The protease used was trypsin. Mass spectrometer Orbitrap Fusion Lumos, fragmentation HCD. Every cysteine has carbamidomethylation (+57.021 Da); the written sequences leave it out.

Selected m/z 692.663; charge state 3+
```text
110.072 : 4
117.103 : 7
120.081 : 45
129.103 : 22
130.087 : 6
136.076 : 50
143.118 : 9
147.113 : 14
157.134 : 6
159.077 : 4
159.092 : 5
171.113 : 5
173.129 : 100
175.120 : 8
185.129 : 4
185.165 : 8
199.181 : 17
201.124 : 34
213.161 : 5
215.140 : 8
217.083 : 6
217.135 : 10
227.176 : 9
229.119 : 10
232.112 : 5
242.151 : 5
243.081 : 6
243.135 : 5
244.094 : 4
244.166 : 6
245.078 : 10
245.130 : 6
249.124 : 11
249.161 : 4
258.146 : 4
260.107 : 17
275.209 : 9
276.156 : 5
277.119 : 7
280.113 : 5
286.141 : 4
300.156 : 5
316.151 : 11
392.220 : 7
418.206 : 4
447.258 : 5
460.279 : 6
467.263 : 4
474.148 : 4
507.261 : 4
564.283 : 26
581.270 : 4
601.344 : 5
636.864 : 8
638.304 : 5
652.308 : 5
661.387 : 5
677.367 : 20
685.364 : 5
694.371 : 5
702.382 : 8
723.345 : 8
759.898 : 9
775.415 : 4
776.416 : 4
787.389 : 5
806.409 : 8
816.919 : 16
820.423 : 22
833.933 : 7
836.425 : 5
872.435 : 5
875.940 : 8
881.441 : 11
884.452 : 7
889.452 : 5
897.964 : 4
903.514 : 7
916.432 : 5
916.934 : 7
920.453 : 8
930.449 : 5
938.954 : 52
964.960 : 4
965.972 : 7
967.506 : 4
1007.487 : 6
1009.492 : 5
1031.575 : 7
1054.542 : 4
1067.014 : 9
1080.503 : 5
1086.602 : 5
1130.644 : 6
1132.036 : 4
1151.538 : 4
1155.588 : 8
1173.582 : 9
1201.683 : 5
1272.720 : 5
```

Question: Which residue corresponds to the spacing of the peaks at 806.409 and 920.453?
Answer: Taking the difference yields 114.044, in agreement with asparagine (N), residue mass 114.043.

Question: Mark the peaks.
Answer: y1+ (147.113) | y4+ (507.261) | y5+ (564.283) | y6+ (677.367) | y7+ (806.409) | y8+ (920.453) | y9+ (1007.487) | y16++ (916.432) | y17++ (964.960) | b2+ (245.130) | y1-H2O+ (129.103) | y1-NH3+ (130.087) | a2+ (217.135) | imm F (120.081) | y16++ isotope (916.934)

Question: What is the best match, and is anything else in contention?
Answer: FPFDKFTDASNELGTQMK
Estimated probability: 0.99
Apparently also in the isolation window: SLDENDMAAVQSKLDALEK (3+), giving b2+ (201.124) | y2+ (276.156) | b3+ (316.151) | y4+ (460.279) | y8+ (903.514) | y9+ (1031.575) | y10+ (1130.644) | y11+ (1201.683) | y12+ (1272.720)